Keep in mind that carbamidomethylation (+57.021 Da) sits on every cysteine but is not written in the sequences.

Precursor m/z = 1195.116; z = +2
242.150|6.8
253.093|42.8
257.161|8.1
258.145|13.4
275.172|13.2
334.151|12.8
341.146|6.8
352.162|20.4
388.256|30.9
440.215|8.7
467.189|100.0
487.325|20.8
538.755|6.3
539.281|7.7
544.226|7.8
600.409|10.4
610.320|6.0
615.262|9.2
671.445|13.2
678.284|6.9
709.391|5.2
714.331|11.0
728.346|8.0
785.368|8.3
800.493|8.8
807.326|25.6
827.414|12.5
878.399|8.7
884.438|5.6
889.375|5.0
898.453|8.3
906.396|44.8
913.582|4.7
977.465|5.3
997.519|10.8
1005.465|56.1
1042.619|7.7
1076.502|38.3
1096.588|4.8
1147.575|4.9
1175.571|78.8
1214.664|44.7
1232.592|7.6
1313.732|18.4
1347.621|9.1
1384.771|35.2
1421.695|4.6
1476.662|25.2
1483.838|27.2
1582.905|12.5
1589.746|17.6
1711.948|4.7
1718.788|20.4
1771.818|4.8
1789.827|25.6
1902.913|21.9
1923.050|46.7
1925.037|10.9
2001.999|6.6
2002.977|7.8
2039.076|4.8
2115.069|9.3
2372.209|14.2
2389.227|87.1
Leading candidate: HDVDPNEVVAVGDEIEALVLQK
Estimated confidence: near certain, 99%
Mods: none | Elemental formula: C104H169N27O37 | Matched intensity: 87% | Backbone bonds with an ion: 18 of 21 | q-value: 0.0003 | Protein match: S1 motif domain-containing protein (SRIMR7_31195, A0ABY3Z946) | Residues: 75-96 | Taxon: Streptomyces rimosus | Observed mass: 2388.217 Da | Order taken from the database: H1-D2, P5-N6, Q21-K22
Assigned peaks: internal LQ = 242.150, b2 = 253.093, y2-H2O = 257.161, y2-NH3 = 258.145, y2 = 275.172, b3-H2O = 334.151, internal PNE = 341.146, b3 = 352.162, y3 = 388.256, internal PNEV = 440.215, b4 = 467.189, y4 = 487.325, internal PNEVV = 539.281, y5 = 600.409, internal PNEVVA = 610.320, y6 = 671.445, b6 = 678.284, y7 = 800.493, b7 = 807.326, a8 = 878.399, b8-NH3 = 889.375, b8 = 906.396, a9 = 977.465, b9 = 1005.465, y9 = 1042.619, b10 = 1076.502, a11 = 1147.575, b11 = 1175.571, y11 = 1214.664, b12 = 1232.592, y12 = 1313.732, b13 = 1347.621, y13 = 1384.771, b14 = 1476.662, y14 = 1483.838, y15 = 1582.905, b15 = 1589.746, y16 = 1711.948, b16 = 1718.788, b17-H2O = 1771.818, b17 = 1789.827, b18 = 1902.913, y18 = 1923.050, b20 = 2115.069, precursor = 2389.227

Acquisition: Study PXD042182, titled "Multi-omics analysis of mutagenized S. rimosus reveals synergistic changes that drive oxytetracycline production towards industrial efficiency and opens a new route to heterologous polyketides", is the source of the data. This sample is of Streptomyces rimosus subsp. rimosus origin. Sample details: material: cells. Protein cleavage by trypsin. Acquired on Q Exactive HF. Multiply charged fragments may be listed at their singly charged m/z, since the data were charge-deconvoluted.